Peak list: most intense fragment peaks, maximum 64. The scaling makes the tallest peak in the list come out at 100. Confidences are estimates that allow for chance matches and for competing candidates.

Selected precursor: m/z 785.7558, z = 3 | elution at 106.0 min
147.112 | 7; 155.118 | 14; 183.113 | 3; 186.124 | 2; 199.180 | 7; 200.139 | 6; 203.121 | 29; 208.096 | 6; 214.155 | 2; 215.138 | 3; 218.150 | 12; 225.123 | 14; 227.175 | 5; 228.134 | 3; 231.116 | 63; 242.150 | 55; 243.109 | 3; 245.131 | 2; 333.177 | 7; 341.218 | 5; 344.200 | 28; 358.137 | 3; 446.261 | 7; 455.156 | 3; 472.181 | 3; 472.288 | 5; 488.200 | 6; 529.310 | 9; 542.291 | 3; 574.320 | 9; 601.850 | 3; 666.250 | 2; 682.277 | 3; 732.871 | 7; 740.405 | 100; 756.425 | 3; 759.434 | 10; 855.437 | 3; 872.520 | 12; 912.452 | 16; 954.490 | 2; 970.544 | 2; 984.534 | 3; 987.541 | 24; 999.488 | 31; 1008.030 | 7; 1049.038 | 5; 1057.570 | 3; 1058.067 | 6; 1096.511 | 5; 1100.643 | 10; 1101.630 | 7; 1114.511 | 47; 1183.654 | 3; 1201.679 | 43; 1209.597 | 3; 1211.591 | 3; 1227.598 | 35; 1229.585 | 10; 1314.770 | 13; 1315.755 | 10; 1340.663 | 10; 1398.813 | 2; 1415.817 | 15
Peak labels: 147.11 is y1+ +K, 218.15 is y2+ +A, 333.18 is y3+ +D, 446.26 is y4+ +I, 574.32 is y5+ +Q, 759.43 is y6+ +K[+57.0215], 872.52 is y7+ +L, 987.54 is y8+ +D, 1100.64 is y9+ +I, 1201.68 is y10+ +T, 1314.77 is y11+ +I, 1415.82 is y12+ +T, 1008.03 is y18++, 1057.57 is y19++ +V, 242.15 is b2+ +IQ, 341.22 is b3+ +V, 200.14 is y2-H2O+, 1183.65 is y10-H2O+, 1049.04 is y19-NH3++, 225.12 is b2-NH3+, 214.16 is a2+, 228.13 is internal VGA, 243.11 is internal GAN, 358.14 is internal DNQ, 472.18 is internal NDNQ, 542.29 is internal DLK[+57.0215]Q, 1058.07 is y19++ iso1
Candidates:
  IQVGANDNQTITIDLK[+57.0215]QIDAK (highly likely)
Modified residues: carbamidomethylation on K16
Share of listed intensity explained: 37%
Cleavages seen: 14 of 20
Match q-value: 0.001
From protein: Flagellin (fliC, P04949)
Protein's organism: Escherichia coli
Residues the ladder does not order: I1-Q2, G4-Q9

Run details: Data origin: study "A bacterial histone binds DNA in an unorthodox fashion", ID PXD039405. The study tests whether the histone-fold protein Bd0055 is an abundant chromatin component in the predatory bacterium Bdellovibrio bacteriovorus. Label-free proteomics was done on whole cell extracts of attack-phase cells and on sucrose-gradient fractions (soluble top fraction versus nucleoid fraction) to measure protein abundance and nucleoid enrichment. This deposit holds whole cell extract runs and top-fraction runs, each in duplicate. Recorded for this sample: organism: Bdellovibrio bacteriovorus; material: cells; extract: whole cell extract; method: Q Exactive, HCD, 120 min gradient. For digestion, trypsin was used. Frag. method: HCD.